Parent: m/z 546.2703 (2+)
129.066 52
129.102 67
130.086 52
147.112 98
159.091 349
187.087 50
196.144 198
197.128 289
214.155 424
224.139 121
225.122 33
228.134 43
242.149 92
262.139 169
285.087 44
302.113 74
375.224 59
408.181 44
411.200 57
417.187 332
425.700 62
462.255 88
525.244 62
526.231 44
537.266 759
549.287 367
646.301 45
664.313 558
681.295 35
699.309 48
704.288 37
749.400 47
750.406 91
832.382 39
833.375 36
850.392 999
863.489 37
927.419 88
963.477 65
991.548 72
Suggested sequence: QIWDSSLDK
Estimated confidence: 0.99
Mods: none
Elemental formula: C48H74N12O17
Theoretical neutral mass: 1090.5295 Da
Error: -3.2 ppm
Cleavages seen: 8 of 8
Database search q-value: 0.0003
Order not shown by the fragments: none
Assigned peaks: 129.102 is y1-H2O | 130.086 is y1-NH3 | 147.112 is y1 | 159.091 is immonium W | 214.155 is a2 | 224.139 is b2-H2O | 225.122 is b2-NH3 | 242.149 is b2 | 262.139 is y2 | 302.113 is int WD | 375.224 is y3 | 411.200 is b3-NH3 | 417.187 is y7-NH3++ | 425.700 is y7++ | 462.255 is y4 | 525.244 is b4-H2O | 526.231 is b4-NH3 | 537.266 is p-H2O++ | 549.287 is y5 | 646.301 is y6-H2O | 664.313 is y6 | 699.309 is b6-H2O | 832.382 is y7-H2O | 850.392 is y7 | 927.419 is b8-H2O | 963.477 is y8

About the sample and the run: For digestion, trypsin was used. MS2 spectra: HCD, acquired on LTQ Orbitrap Elite.